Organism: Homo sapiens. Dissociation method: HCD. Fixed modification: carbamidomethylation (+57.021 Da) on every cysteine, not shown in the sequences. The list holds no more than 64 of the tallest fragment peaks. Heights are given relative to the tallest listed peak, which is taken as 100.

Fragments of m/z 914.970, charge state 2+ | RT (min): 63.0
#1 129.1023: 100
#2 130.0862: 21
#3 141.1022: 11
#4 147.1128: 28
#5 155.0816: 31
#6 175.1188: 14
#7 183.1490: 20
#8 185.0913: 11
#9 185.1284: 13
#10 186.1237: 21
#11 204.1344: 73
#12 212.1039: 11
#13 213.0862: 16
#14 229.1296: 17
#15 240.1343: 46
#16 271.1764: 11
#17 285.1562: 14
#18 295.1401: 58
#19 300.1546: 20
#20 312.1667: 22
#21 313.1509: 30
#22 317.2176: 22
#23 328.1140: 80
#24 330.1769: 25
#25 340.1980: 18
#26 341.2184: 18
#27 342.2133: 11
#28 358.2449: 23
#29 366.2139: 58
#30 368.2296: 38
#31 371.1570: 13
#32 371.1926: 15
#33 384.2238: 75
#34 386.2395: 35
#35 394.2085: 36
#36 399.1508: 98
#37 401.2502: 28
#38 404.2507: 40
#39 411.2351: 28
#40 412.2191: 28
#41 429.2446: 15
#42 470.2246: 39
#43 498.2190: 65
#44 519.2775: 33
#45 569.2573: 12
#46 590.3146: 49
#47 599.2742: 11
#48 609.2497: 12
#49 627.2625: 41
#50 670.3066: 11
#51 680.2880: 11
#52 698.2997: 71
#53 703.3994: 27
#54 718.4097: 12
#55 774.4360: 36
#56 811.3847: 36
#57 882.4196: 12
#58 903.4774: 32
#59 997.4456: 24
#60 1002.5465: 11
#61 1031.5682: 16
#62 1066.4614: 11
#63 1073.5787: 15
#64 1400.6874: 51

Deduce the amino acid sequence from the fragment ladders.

In neutral form, the 2+ precursor at m/z 914.970 has a mass of 1827.925 Da.

Series: y; read from: C-terminus; start: water plus a proton (19.018):
y1 147.1128: +128.0950 = K
y2 204.1344: +57.0216 = G
y3 317.2176: +113.0832 = L/I
y4 404.2507: +87.0331 = S
y5 519.2775: +115.0268 = D
y6 590.3146: +71.0371 = A
y7 703.3994: +113.0848 = L/I
y8 774.4360: +71.0366 = A
y9 903.4774: +129.0414 = E
y10 1002.5465: +99.0691 = V
y11 1073.5787: +71.0322 = A
y 1400.6874: +327.1087 = residues left unassigned
Delta (MH+ - last y): 428.25 = residues left unassigned

b series (read from the N-terminus; start 1.007, a proton):
b2 229.1296: +228.1223 = possibly D + L/I, or E + V (order not shown)
b3 330.1769: +101.0473 = T
b4 429.2446: +99.0677 = V

From these steps alone: <gap 228.1223>TV<gap 327.1087>AVEALADSLGK. Read L as L or I.

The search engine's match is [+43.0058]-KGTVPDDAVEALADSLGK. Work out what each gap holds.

Gap 228.1223 -> [+43.0058]-KG (228.122)
Gap 327.1087 -> PDD (327.107)
Whole peptide: calculated 1827.921 Da, measured 1827.925.

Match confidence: 0.99
Explained peaks: 129.1023 (y1-H2O+), 399.1508 (internal-PDDA), 328.1140 (internal-PDD), 204.1344 (y2+), 498.2190 (internal-PDDAV), 1400.6874 (y14+), 590.3146 (y6+), 627.2625 (internal-PDDAVE), 404.2507 (y4+), 774.4360 (y8+), 386.2395 (y4-H2O+), 519.2775 (y5+), 903.4774 (y9+), 313.1509 (b3-NH3+), 411.2351 (b4-H2O+), 401.2502 (a4+), 412.2191 (b4-NH3+), 147.1128 (y1+), 703.3994 (y7+), 330.1769 (b3+), 317.2176 (y3+), 312.1667 (b3-H2O+), 186.1237 (y2-H2O+), 130.0862 (y1-NH3+), 300.1546 (internal-AVE), 229.1296 (b2+), 1073.5787 (y11+), 429.2446 (b4+), 371.1926 (internal-AVEA), 1002.5465 (y10+), 212.1039 (b2-NH3+)